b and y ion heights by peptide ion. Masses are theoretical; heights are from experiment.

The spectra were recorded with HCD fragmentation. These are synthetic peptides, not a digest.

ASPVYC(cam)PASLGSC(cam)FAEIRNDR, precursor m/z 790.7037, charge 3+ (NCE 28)
'159.076': 0.030 [b2]
'175.119': 0.080 [y1]
'256.129': 0.040 [b3]
'337.191': 0.020 [y5^2+]
'355.198': 0.070 [b4]
'518.261': 0.050 [b5]
'662.807': 0.050 [y11^2+]
'673.374': 0.010 [y5]
'678.292': 0.030 [b6]
'719.349': 0.030 [y12^2+]
'762.865': 0.060 [y13^2+]
'798.383': 0.040 [y14^2+]
'846.910': 1.000 [y15^2+]
'926.925': 0.550 [y16^2+]
'1008.457': 0.770 [y17^2+]
'1057.991': 0.110 [y18^2+]
'1106.517': 0.100 [y19^2+]

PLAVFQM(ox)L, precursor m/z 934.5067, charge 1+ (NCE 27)
'211.144': 0.140 [b2]
'279.137': 0.640 [y2]
'282.181': 0.690 [b3]
'381.250': 0.750 [b4]
'407.196': 0.440 [y3]
'528.318': 0.640 [b5]
'554.264': 0.740 [y4]
'653.333': 0.240 [y5]
'656.377': 1.000 [b6]
'803.412': 0.590 [b7]

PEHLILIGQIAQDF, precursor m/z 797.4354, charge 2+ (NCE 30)
'166.086': 0.310 [y1]
'281.113': 0.280 [y2]
'364.162': 0.170 [b3]
'408.753': 0.040 [b7^2+]
'409.172': 0.300 [y3]
'477.246': 0.550 [b4]
'480.209': 0.180 [y4]
'501.293': 0.440 [b9^2+]
'557.835': 0.140 [b10^2+]
'590.330': 0.730 [b5]
'703.414': 1.000 [b6]
'714.896': 0.130 [b13^2+]
'778.373': 0.070 [y7]
'816.498': 0.730 [b7]
'873.519': 0.180 [b8]
'1001.578': 0.790 [b9]
'1004.541': 0.060 [y9]
'1114.662': 0.350 [b10]
'1185.699': 0.350 [b11]

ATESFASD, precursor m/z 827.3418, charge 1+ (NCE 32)
'173.092': 0.920 [b2]
'221.077': 0.720 [y2]
'292.114': 0.320 [y3]
'302.135': 0.320 [b3]
'389.167': 1.000 [b4]
'439.182': 0.200 [y4]
'526.214': 0.180 [y5]
'536.235': 0.300 [b5]
'607.272': 0.300 [b6]

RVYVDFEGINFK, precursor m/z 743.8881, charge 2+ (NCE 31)
'147.113': 0.380 [y1]
'256.177': 0.030 [b2]
'294.181': 0.660 [y2]
'408.224': 0.580 [y3]
'419.240': 0.070 [b3]
'455.227': 0.070 [b7^2+]
'483.738': 0.130 [b8^2+]
'518.309': 0.130 [b4]
'521.308': 0.060 [y4]
'540.280': 0.050 [b9^2+]
'578.330': 0.230 [y5]
'597.301': 0.010 [b10^2+]
'616.303': 0.070 [y10^2+]
'633.336': 0.720 [b5]
'670.835': 0.080 [b11^2+]
'707.372': 0.060 [y6]
'780.404': 0.190 [b6]
'854.441': 0.260 [y7]
'909.446': 0.480 [b7]
'966.468': 1.000 [b8]
'969.468': 0.050 [y8]
'1068.536': 0.030 [y9]
'1079.552': 0.730 [b9]
'1193.595': 0.800 [b10]
'1231.599': 0.030 [y10]
'1330.668': 0.020 [y11]
'1340.663': 0.180 [b11]

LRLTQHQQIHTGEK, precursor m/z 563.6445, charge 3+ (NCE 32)
'147.113': 0.730 [y1]
'276.155': 0.127 [y2]
'333.177': 0.365 [y3]
'375.224': 0.587 [b6^2+]
'434.225': 0.508 [y4]
'439.254': 0.714 [b7^2+]
'470.746': 0.175 [y8^2+]
'503.283': 1.000 [b8^2+]
'539.275': 0.206 [y9^2+]
'559.825': 0.254 [b9^2+]
'571.283': 0.635 [y5]
'612.383': 0.937 [b5]
'628.355': 0.333 [b10^2+]
'684.367': 0.476 [y6]
'707.389': 0.317 [b12^2+]
'749.442': 0.873 [b6]
'771.910': 0.651 [b13^2+]
'812.426': 0.492 [y7]
'877.500': 0.143 [b7]
'940.485': 0.349 [y8]
'1118.643': 0.238 [b9]

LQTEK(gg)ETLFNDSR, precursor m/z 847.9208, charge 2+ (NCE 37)
'175.119': 0.170 [y1]
'242.150': 0.320 [b2]
'262.151': 1.000 [y2]
'343.198': 0.080 [b3]
'377.178': 0.090 [y3]
'491.221': 0.210 [y4]
'638.289': 0.470 [y5]
'751.373': 0.330 [y6]
'852.421': 0.620 [y7]
'981.464': 0.680 [y8]
'1223.601': 0.380 [y9]
'1352.644': 0.150 [y10]
'1453.692': 0.390 [y11]

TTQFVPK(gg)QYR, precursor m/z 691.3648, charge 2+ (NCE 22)
'203.103': 0.030 [b2]
'331.161': 0.070 [b3]
'338.182': 0.020 [y2]
'403.219': 0.050 [y5^2+]
'466.241': 0.010 [y3]
'478.230': 0.200 [b4]
'577.298': 0.230 [b5]
'590.317': 0.140 [y8^2+]
'640.841': 0.030 [y9^2+]
'674.351': 0.020 [b6]
'708.379': 0.010 [y4]
'805.432': 1.000 [y5]
'904.500': 0.210 [y6]
'1051.568': 0.210 [y7]
'1179.627': 0.060 [y8]